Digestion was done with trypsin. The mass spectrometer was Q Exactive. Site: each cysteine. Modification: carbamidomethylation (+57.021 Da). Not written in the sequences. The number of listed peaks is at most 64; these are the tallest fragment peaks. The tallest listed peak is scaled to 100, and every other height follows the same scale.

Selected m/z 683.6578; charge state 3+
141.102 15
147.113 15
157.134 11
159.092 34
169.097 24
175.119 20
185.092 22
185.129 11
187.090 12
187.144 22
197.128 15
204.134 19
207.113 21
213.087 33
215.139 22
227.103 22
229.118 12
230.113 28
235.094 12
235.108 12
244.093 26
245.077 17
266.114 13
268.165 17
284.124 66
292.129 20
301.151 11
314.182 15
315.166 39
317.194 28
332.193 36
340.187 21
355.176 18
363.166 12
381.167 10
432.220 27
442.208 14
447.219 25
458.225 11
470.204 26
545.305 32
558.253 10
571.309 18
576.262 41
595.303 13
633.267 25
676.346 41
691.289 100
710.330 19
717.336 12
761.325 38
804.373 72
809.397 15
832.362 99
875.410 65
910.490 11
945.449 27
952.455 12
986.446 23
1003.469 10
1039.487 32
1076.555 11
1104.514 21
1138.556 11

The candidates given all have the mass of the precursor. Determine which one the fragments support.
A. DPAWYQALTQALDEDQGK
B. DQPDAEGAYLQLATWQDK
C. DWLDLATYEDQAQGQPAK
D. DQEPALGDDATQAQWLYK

A, namely DPAWYQALTQALDEDQGK.

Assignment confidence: 99%
Peaks accounted for: 141.10 -> internal-PA-28 | 147.11 -> y1 | 157.13 -> internal-AL-28 | 159.09 -> imm(W) | 169.10 -> internal-PA | 185.09 -> a2 | 185.13 -> internal-AL | 187.14 -> internal-LT-28 | 197.13 -> internal-LT-18 | 204.13 -> y2 | 213.09 -> b2 | 215.14 -> internal-LT | 229.12 -> internal-LD | 230.11 -> internal-TQ | 244.09 -> internal-DQ | 245.08 -> internal-DE | 266.11 -> b3-18 | 284.12 -> b3 | 292.13 -> internal-YQ | 301.15 -> internal-TQA | 314.18 -> y3-18 | 315.17 -> y3-17 | 332.19 -> y3 | 355.18 -> internal-PAW | 363.17 -> internal-YQA | 442.21 -> a4 | 447.22 -> y4 | 470.20 -> b4 | 558.25 -> y5-18 | 576.26 -> y5 | 633.27 -> b5 | 691.29 -> y6 | 717.34 -> internal-PAWYQA | 761.33 -> b6 | 804.37 -> y7 | 832.36 -> b7 | 875.41 -> y8 | 945.45 -> b8 | 986.45 -> y9-17 | 1003.47 -> y9 | 1104.51 -> y10